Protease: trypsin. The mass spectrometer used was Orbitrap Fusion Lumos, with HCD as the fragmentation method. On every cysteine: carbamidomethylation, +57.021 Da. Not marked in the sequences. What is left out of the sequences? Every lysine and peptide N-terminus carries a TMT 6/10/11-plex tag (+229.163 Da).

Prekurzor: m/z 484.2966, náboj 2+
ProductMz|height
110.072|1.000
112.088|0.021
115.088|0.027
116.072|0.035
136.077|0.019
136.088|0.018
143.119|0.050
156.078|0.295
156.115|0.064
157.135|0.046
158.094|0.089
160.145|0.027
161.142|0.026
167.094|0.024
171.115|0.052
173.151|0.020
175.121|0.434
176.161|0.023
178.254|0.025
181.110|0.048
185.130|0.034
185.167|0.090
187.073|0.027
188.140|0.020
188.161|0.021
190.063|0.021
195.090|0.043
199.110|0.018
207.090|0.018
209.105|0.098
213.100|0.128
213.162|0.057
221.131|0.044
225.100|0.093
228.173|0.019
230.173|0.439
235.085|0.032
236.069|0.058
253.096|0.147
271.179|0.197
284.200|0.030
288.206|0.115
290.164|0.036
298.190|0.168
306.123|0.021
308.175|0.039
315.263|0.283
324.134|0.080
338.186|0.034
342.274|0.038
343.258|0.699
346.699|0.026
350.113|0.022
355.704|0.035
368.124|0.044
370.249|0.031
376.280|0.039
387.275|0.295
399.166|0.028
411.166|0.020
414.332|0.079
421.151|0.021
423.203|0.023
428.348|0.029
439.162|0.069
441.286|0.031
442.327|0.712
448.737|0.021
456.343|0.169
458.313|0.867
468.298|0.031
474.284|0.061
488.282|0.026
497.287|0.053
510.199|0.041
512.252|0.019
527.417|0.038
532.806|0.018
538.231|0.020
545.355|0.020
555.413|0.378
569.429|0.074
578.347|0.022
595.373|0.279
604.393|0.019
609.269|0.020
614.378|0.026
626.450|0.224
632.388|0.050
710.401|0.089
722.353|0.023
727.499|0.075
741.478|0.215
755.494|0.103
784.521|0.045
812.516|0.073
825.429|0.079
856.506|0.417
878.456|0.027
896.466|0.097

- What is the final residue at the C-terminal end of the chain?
  It is histidine (H).

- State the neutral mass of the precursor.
  Neutral mass = 2 × (m/z − 1.00728) = 966.579 Da.

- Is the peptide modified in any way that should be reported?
  No, nothing to report.

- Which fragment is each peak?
  156.078 y1 +H, 213.100 y2 +G, 399.166 y4 +GE, 512.252 y5 +L, 343.258 b1 +L, 456.343 b2 +I, 569.429 b3 +L, 626.450 b4 +G, 755.494 b5 +E, 812.516 b6 +G, 195.090 y2-H2O, 324.134 y3-H2O, 315.263 a1, 428.348 a2, 727.499 a5, 784.521 a6, 284.200 int ILG, 110.072 H immonium, 230.173 intact tag

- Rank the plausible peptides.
  LILGEGH (probable)

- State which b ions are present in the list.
  b1, b2, b3, b4, b5 and b6.

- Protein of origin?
  Flagellar biosynthesis protein FlhA (flhA, B8FTQ1), residues 88 to 94.

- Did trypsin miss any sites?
  Zero missed sites.

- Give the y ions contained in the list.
  y1, y2, y4 and y5.